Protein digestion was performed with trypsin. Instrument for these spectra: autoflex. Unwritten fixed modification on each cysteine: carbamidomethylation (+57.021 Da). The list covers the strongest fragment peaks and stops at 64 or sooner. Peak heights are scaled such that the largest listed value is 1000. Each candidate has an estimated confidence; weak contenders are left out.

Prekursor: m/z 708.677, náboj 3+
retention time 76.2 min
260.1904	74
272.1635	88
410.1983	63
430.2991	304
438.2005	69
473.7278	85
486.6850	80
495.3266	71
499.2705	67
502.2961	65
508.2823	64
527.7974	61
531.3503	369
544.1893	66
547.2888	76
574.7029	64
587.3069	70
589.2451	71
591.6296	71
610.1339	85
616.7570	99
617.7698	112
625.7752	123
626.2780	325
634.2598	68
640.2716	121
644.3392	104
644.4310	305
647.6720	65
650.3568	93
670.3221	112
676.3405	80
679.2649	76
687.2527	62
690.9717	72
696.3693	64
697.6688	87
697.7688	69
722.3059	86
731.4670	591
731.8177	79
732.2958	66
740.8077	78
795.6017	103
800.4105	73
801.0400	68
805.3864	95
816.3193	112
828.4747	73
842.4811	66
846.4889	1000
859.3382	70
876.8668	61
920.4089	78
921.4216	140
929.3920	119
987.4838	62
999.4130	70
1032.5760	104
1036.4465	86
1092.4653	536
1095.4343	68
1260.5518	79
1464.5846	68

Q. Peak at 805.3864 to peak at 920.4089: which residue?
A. The residue mass of aspartate (D) is 115.0269, which matches the gap of 115.0225.

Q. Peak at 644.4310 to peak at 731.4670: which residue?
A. Taking the difference yields 87.0360, in agreement with serine (S), residue mass 87.0320.

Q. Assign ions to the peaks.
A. {"y4": 430.2991, "y5": 531.3503, "y6": 644.4310, "y7": 731.4670, "y8": 846.4889, "y9": 1032.5760, "b5": 676.3405, "b6": 805.3864, "b7": 920.4089, "b9": 1092.4653, "b12^2": 740.8077, "y8-H2O": 828.4747, "y9-NH3^2": 508.2823, "b10-H2O": 1260.5518}

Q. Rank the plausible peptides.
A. YIVHYEDDGWDSLTGLLK [99%]

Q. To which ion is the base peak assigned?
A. m/z 846.4889 is identified as y8, representing the last 8 residues (DSLTGLLK), charge 1+.

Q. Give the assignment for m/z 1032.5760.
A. Assignment for m/z 1032.5760: y9, i.e. the last 9 residues (WDSLTGLLK), charge 1+.

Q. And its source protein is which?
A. Endoplasmic reticulum aminopeptidase 1 (ERAP1, Q9NZ08), residues 608 to 625.

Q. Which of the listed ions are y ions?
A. y4, y5, y6, y7, y8 and y9.